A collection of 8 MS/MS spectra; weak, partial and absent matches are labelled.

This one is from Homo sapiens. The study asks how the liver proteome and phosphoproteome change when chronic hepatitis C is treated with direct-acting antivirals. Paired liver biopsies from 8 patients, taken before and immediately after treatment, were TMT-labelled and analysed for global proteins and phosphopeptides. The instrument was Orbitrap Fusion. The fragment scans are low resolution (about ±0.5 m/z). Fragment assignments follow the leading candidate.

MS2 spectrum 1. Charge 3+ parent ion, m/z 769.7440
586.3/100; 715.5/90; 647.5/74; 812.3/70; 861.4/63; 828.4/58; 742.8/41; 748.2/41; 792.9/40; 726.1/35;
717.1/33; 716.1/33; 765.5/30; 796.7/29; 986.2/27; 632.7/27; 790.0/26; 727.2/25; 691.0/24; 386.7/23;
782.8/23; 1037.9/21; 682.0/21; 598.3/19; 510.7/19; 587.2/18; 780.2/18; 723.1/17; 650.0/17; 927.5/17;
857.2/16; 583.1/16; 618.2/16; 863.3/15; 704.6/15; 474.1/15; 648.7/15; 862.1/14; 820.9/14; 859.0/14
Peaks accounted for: no assignments
ID: unidentified

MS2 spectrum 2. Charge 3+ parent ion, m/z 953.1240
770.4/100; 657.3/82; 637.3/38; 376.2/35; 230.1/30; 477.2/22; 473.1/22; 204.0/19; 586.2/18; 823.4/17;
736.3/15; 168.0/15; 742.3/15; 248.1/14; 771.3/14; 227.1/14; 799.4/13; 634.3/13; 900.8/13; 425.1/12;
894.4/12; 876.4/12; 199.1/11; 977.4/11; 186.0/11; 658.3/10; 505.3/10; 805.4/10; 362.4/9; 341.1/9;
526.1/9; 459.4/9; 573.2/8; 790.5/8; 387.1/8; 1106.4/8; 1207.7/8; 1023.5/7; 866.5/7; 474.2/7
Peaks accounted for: 376.2: y(1), 473.1: b(2), 474.2: b(2) iso1, 477.2: y(2), 586.2: b(3), 637.3: y(3), 657.3: b(4), 658.3: b(4) iso1, 736.3: y(4), 742.3: a(5), 770.4: b(5), 771.3: b(5) iso1, 805.4: y(5)-H2O, 823.4: y(5), 876.4: y(6)-H2O, 894.4: y(6), 977.4: y(7)-H2O, 1106.4: y(8)-H2O
ID: [TMT6plex]-DQIAIPEDT[Phospho]PENTETASVC[Carbamidomethyl]TK[TMT6plex]
Assignment confidence: possible, 45%
Other contenders: [TMT6plex]-DQIAIPEDTPENTETAS[Phospho]VC[Carbamidomethyl]TK[TMT6plex], unlikely, 30%; [TMT6plex]-DQIAIPEDTPENTET[Phospho]ASVC[Carbamidomethyl]TK[TMT6plex], unlikely, 20%; [TMT6plex]-DQIAIPEDTPENT[Phospho]ETASVC[Carbamidomethyl]TK[TMT6plex], unlikely, 5%

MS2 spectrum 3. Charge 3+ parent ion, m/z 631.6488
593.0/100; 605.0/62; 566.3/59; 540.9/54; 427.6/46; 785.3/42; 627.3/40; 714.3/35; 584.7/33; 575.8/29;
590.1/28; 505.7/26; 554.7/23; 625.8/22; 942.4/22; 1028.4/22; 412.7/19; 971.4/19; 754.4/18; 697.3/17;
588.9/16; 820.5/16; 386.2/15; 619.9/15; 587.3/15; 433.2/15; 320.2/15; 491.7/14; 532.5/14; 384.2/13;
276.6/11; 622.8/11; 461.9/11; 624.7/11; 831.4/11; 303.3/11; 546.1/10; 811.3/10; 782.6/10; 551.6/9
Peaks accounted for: 276.6: b(3)-H3PO4^2, 303.3: y(3), 320.2: b(4)-H3PO4^2, 386.2: b(1), 412.7: b(6)-H3PO4^2, 433.2: b(5)^2, 461.9: b(6)^2, 505.7: b(7)-H3PO4^2 or y(10)-H2O^2, 554.7: b(7)^2, 584.7: b(9)-H3PO4^2, 590.1: b(8)^2, 624.7: b(9)-H2O^2, 625.8: p-H2O^3, 627.3: y(6), 714.3: y(7), 754.4: y(14)^2, 782.6: b(13)-H3PO4^2, 785.3: y(8), 811.3: b(14)-H3PO4^2, 831.4: b(13)^2, 971.4: y(9), 1028.4: y(10)
ID: [TMT6plex]-RPS[Phospho]SQGWASPQVAGR
Assignment confidence: likely, 75%
Other contenders: [TMT6plex]-RPSS[Phospho]QGWASPQVAGR, unlikely, 25%

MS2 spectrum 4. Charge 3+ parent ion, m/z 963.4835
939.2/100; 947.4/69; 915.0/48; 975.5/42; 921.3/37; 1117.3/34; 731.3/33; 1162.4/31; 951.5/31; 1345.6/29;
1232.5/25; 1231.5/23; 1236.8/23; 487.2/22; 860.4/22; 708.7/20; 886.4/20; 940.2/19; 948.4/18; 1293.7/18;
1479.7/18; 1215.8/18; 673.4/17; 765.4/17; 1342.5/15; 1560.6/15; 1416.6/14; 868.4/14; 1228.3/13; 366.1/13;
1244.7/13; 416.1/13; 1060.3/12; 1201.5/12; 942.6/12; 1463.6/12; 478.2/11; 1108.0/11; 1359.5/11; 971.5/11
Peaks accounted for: 366.1: y(6)^2, 416.1: y(3), 487.2: y(4), 673.4: b(10)^2, 708.7: b(11)^2, 731.3: y(6), 765.4: b(12)^2, 860.4: y(7), 868.4: b(5), 886.4: b(14)^2, 915.0: b(15)^2, 921.3: b(6)-H2O, 939.2: b(6), 940.2: b(6) iso1, 947.4: y(8), 948.4: y(8) iso1, 971.5: b(16)^2, 975.5: y(18)^2, 1060.3: y(9), 1117.3: y(10), 1201.5: b(20)^2, 1228.3: b(21)-H2O^2, 1231.5: y(11), 1232.5: b(9), 1244.7: b(22)-H3PO4^2, 1293.7: b(22)^2, 1342.5: y(12)-NH3, 1345.6: b(10), 1359.5: y(12), 1416.6: b(11)
ID: [TMT6plex]-S[Phospho]PSWTAPPVIALQNGLSEDEALQR
Assignment confidence: likely, 70%
Other contenders: [TMT6plex]-SPS[Phospho]WTAPPVIALQNGLSEDEALQR, unlikely, 25%

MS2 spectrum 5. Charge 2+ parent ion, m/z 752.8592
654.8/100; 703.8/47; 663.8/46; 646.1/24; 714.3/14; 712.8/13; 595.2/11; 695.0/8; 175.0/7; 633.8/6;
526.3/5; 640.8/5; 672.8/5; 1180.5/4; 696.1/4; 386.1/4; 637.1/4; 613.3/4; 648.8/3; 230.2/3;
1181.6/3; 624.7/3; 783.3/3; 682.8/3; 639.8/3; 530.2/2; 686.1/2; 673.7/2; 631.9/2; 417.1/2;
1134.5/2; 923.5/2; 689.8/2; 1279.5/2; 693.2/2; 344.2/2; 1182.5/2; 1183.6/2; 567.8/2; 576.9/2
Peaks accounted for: 175.0: y(1), 386.1: b(1), 417.1: y(3), 526.3: b(3)-H3PO4, 530.2: y(4), 693.2: b(4)-H3PO4, 703.8: p-H3PO4^2, 714.3: y(6), 783.3: y(7)-H3PO4
ID: [TMT6plex]-RAS[Phospho]S[Phospho]PSLIER
Assignment confidence: probable, 90%
Calculated monoisotopic mass: 1503.7051 Da
Matched intensity: 24%
Backbone bonds with an ion: 5 of 9

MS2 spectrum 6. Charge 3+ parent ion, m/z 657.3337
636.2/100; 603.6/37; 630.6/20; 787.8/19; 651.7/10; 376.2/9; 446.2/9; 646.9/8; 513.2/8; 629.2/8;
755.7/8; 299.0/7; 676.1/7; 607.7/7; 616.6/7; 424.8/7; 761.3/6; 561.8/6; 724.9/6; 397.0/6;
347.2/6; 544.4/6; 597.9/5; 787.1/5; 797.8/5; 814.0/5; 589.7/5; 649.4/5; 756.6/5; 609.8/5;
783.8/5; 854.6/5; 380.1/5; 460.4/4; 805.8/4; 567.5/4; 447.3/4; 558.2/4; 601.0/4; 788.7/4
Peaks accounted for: no assignments
ID: not identified

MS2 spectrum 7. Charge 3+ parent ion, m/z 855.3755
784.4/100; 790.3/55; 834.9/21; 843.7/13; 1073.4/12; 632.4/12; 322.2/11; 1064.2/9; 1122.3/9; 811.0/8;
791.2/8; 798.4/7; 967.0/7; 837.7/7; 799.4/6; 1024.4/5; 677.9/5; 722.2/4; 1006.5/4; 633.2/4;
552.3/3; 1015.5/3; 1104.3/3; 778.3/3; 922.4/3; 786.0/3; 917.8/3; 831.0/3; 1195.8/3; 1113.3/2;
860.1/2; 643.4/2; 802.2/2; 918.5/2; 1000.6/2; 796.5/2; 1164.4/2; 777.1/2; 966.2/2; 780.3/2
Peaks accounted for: 322.2: y(2), 552.3: y(9)^2, 632.4: b(4), 633.2: b(4) iso1, 643.4: y(11)-H3PO4^2, 786.0: y(14)-H3PO4^2, 798.4: b(6)-H3PO4, 834.9: y(14)^2, 967.0: y(16)^2, 1015.5: b(17)-H3PO4^2, 1064.2: b(17)^2, 1073.4: b(18)-H3PO4^2, 1122.3: b(18)^2, 1195.8: b(19)^2
ID: [TMT6plex]-LSTTPS[Phospho]PTSS[Phospho]LHEDGVEDFR
Assignment confidence: likely, 65%
Other contenders: [TMT6plex]-LSTTPS[Phospho]PTS[Phospho]SLHEDGVEDFR, unlikely, 20%; [TMT6plex]-LSTTPS[Phospho]PT[Phospho]SSLHEDGVEDFR, unlikely, 10%

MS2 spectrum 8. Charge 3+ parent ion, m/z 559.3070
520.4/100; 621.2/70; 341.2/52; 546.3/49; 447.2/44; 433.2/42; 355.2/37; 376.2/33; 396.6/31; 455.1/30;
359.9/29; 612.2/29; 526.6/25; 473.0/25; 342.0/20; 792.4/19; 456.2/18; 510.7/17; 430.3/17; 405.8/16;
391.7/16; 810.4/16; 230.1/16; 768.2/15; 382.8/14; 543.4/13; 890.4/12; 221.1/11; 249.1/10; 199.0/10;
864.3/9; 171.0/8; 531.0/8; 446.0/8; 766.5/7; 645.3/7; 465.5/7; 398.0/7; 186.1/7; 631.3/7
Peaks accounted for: 355.2: b(5)-H3PO4^2, 376.2: y(1), 405.8: b(6)-H3PO4^2, 430.3: b(2), 433.2: y(2), 455.1: b(6)^2, 520.4: y(3), 526.6: p-H3PO4^3, 543.4: b(3), 612.2: b(4)-H3PO4, 621.2: y(4), 631.3: y(10)-H3PO4^2, 768.2: y(5), 810.4: b(6)-H3PO4, 890.4: b(6)-H2O
ID: [TMT6plex]-SLLS[Phospho]PTFTSGK[TMT6plex]
Assignment confidence: confident, 99%
Calculated monoisotopic mass: 1674.8999 Da
Matched intensity: 51%
Backbone bonds with an ion: 7 of 10